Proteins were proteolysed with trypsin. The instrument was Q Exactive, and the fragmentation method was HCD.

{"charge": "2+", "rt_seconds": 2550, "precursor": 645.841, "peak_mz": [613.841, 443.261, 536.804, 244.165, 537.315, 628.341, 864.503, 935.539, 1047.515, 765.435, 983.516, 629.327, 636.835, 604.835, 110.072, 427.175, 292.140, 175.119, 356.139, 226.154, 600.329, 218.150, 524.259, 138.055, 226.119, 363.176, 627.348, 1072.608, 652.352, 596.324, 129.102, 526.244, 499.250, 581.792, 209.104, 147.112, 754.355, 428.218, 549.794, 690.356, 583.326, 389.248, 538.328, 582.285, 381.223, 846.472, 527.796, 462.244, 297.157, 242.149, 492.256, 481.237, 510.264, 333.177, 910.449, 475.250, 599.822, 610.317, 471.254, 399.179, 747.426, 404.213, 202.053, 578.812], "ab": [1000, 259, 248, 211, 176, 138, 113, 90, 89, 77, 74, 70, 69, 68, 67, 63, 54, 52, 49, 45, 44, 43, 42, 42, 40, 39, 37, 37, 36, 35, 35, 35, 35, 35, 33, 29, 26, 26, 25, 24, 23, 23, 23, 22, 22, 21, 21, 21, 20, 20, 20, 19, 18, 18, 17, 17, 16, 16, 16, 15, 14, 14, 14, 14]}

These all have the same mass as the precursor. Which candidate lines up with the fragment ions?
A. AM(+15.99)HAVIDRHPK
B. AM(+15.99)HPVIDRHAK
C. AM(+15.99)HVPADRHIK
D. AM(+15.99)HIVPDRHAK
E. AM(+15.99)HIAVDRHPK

A fits best. A count of matched b and y ions gives 17 for A, 8 for B, 6 for C, 8 for D and 14 for E.

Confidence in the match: 99%
Explained peaks:
parent-CH4SO++: 613.841
y9++: 536.804
y2: 244.165
y7: 864.503
y8: 935.539
b9: 1047.515
y6: 765.435
b9-CH4SO: 983.516
parent-H2O++: 636.835
imm. H: 110.072
b4: 427.175
b3-CH4SO: 292.140
b3: 356.139
y2-H2O: 226.154
b9++: 524.259
b4-CH4SO: 363.176
y9: 1072.608
y5: 652.352
y1-H2O: 129.102
b5: 526.244
y1: 147.112
b7: 754.355
b7-CH4SO: 690.356
y3: 381.223
y9-H2O++: 527.796
b5-CH4SO: 462.244
b8: 910.449
y10++: 610.317
a4: 399.179
y6-H2O: 747.426